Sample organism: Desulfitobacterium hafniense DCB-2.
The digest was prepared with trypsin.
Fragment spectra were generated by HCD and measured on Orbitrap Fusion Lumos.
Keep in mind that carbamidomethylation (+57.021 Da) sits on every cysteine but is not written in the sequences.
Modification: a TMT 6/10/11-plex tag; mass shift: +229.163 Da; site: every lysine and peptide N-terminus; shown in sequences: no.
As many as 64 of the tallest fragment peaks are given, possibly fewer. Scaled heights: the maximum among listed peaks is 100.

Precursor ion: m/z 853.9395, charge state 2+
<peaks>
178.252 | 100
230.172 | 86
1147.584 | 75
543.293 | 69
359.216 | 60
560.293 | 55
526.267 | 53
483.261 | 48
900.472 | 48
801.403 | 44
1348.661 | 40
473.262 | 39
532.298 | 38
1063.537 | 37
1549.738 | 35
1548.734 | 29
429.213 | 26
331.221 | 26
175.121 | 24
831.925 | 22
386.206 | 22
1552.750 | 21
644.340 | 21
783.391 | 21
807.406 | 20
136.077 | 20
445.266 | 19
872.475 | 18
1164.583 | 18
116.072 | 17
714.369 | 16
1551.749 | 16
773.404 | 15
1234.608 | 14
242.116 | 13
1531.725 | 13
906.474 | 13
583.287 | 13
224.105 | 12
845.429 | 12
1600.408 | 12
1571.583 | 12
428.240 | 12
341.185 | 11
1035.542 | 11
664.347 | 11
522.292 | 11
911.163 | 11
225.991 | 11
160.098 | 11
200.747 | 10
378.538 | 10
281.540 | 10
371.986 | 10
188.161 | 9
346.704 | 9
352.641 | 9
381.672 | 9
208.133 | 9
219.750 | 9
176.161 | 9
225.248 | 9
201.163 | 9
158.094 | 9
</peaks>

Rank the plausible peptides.
ENSPGSVYTPPSSR
Estimated probability: 99%

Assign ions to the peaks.
230.172 (tag ion); 1147.584 (y11); 543.293 (y5); 359.216 (b1); 560.293 (b3); 526.267 (y5-NH3); 900.472 (b7); 801.403 (b6); 1348.661 (y13); 473.262 (b2); 532.298 (a3); 1063.537 (b8); 429.213 (y4-NH3); 331.221 (a1); 175.121 (y1); 644.340 (y6); 783.391 (b6-H2O); 807.406 (y7); 136.077 (imm. Y); 445.266 (a2); 872.475 (a7); 1164.583 (b9); 714.369 (b5); 773.404 (a6); 1234.608 (y12); 242.116 (int(SPG)); 906.474 (y8); 224.105 (int(SPG-H2O)); 845.429 (parent-NH3^2); 341.185 (int(PGSV)); 1035.542 (a8); 158.094 (y1-NH3)